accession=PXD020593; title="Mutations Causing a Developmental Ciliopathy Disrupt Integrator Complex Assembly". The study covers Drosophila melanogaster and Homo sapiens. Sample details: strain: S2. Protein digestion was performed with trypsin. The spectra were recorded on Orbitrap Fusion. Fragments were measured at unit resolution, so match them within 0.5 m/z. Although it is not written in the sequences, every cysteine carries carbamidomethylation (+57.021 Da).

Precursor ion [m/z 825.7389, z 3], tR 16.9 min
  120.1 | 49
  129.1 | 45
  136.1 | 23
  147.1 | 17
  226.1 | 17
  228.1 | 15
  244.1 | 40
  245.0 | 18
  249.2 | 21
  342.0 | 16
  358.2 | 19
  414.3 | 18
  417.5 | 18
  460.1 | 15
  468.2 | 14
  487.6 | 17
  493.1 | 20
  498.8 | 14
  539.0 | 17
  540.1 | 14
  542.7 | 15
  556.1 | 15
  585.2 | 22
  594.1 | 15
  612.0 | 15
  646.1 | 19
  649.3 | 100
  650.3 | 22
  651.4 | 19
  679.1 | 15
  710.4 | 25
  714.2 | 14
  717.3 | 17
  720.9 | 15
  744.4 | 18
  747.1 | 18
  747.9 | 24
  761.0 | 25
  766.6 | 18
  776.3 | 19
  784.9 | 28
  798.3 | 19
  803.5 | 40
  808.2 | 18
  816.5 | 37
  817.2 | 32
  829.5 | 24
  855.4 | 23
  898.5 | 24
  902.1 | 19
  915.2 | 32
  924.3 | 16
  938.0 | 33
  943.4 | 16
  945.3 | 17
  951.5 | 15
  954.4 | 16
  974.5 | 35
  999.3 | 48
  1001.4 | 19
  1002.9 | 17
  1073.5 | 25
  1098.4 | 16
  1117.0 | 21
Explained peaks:
y(1)	147.1
y(2)	244.1
y(3)	358.2
y(5)	585.2
y(6)	714.2
y(7)	829.5
y(8)	943.4
b(8)(2+)	414.3
b(9)	974.5
b(10)	1073.5
b(18)(2+)	1002.9
b(20)(2+)	1117.0
y(2)-H2O	226.1
b(7)-H2O	710.4
y(1)-H2O or b(2)(2+)	129.1
imm F	120.1
Leading candidate: KKIEATGVFVNDDDNDENINPK, 0.99
Mods: none
Formula: C105H167N29O40
Theoretical neutral mass: 2474.1925 Da
Precursor mass error: +1.0 ppm
Protein's organism: Drosophila melanogaster
Residues whose order the peaks leave open: K1-V8, N11-D14